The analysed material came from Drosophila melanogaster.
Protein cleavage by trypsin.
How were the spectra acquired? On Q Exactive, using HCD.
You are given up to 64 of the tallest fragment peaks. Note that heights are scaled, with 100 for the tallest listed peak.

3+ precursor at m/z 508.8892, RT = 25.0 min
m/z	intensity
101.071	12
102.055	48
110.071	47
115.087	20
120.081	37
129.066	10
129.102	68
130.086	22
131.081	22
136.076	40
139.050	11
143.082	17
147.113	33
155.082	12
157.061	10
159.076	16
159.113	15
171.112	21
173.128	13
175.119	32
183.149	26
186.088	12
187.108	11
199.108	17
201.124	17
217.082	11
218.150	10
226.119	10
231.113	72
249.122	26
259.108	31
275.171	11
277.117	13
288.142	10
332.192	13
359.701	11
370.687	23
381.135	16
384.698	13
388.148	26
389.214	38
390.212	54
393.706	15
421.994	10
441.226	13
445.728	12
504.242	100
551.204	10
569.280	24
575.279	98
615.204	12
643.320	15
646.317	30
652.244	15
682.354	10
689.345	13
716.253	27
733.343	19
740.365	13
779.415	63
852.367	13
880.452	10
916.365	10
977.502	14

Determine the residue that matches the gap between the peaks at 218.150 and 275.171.
Between the peaks lies a gap of 57.021, matching glycine (G), for which the residue mass is 57.021.

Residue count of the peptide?
The peptide has 17 residues.

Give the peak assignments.
504.242 y6; 575.279 y7; 129.102 y1-H2O; 102.055 a1; 389.214 y5; 120.081 imm F; 147.113 y1; 259.108 b2-H2O; 646.317 y8; 388.148 b3-H2O; 249.122 a2; 130.086 y1-NH3; 733.343 y9; 201.124 y2-NH3; 277.117 b2; 332.192 y4; 186.088 internal GGA; 275.171 y3; 218.150 y2; 288.142 y7^2+

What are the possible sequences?
EFEANGGSSAAN[+0.9840]GGGAK [99%]

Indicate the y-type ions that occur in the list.
y1, y2, y3, y4, y5, y6, y7, y8 and y9.

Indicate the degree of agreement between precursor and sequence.
The calculated m/z equals 508.8902; accordingly, the error equals -2.0 ppm.

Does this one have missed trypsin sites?
There are none.